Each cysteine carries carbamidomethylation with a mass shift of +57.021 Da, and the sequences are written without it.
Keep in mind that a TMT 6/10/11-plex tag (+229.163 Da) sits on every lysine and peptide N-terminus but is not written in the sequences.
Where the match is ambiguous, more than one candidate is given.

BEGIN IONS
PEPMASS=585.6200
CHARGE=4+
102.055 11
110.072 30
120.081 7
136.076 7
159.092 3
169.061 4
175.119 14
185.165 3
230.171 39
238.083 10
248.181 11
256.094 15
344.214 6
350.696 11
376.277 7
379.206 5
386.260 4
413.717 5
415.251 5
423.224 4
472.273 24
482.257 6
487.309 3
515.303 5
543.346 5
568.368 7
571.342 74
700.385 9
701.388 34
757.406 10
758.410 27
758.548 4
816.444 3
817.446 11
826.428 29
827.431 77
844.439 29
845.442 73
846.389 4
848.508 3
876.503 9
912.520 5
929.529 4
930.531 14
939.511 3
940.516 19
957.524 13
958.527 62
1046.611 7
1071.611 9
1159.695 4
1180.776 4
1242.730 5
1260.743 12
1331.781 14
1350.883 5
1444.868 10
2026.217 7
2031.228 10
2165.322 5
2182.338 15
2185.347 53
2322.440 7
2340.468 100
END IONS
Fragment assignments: 102.06 [immonium E], 110.07 [immonium H], 175.12 [y1], 230.17 [cleaved tag], 571.34 [b6-H2O++], 758.55 [y4], 848.51 [a3], 876.50 [b3], 1046.61 [b5], 1159.70 [b6], 1180.78 [y8], 1242.73 [b7-H2O], 1260.74 [b7], 1331.78 [b8], 1350.88 [y10], 1444.87 [b9]
Shortlist:
1. CKELGITALHIKLR (confident, 99%)
PTMs: only the fixed ones
Mass error: +0.8 ppm
Backbone bonds with an ion: 9 of 13
Source protein: Small ribosomal subunit protein uS11 (RPS14, P62263)
Organism: Homo sapiens
Order not shown by the fragments: C1-E3, I11-L13

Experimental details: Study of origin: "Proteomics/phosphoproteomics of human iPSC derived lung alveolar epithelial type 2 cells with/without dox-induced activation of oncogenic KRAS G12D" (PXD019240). Sample from Homo sapiens. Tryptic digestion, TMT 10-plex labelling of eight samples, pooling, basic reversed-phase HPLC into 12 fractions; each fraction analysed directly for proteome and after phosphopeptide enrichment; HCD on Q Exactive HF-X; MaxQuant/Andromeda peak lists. Sample conditions: strain: iPSC line with NKX2-1 GFP and SFTPC tdTomato reporters; material: iPSC-derived alveolar epithelial type 2 cells; genotype: doxycycline-inducible KRAS G12D in AAVS1; extract: whole proteome; tmt mix: doxycycline vs vehicle. enzyme=trypsin. The instrument in this experiment was Q Exactive HF-X. The peak lists were processed by MaxQuant, which moves fragments of known charge to their 1+ m/z.